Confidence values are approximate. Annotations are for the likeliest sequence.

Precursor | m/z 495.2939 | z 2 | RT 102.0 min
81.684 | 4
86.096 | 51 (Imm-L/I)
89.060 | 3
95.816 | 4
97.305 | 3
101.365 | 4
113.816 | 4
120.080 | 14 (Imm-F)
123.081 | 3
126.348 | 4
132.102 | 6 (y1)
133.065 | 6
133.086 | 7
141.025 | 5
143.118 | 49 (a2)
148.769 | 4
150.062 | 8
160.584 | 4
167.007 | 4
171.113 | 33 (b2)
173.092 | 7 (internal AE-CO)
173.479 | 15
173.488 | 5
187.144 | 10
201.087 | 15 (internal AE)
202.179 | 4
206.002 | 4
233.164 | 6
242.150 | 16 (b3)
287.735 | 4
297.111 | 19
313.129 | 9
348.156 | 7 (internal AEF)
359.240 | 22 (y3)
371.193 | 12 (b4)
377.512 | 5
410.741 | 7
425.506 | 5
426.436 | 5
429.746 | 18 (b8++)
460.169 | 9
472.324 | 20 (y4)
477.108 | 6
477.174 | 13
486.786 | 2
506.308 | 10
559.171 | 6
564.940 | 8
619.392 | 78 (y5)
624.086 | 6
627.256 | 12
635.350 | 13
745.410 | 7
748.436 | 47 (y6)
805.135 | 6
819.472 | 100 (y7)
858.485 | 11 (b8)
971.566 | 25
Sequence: GLAEFLARL 99%
Chemical formula: C46H76N12O12; Backbone bonds with an ion: 6 of 8; Protein match: Protein adenylyltransferase SelO, mitochondrial (SELENOO, Q9BVL4); Neutral mass: 988.573 Da; Residues whose order the peaks leave open: G1-L2, A7-R8

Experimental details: This sample is of Homo sapiens origin. Conditions of this sample: run type: fraction series; strain: SK-N-MC expressing HLA-A*02:01; material: cells; health: Ewing sarcoma; treatment: untreated; extract: HLA class I peptides (bb7.2 immunoprecipitation); fraction: 1. The peptides were analyzed without enzymatic digestion. Instrument used: Orbitrap Fusion.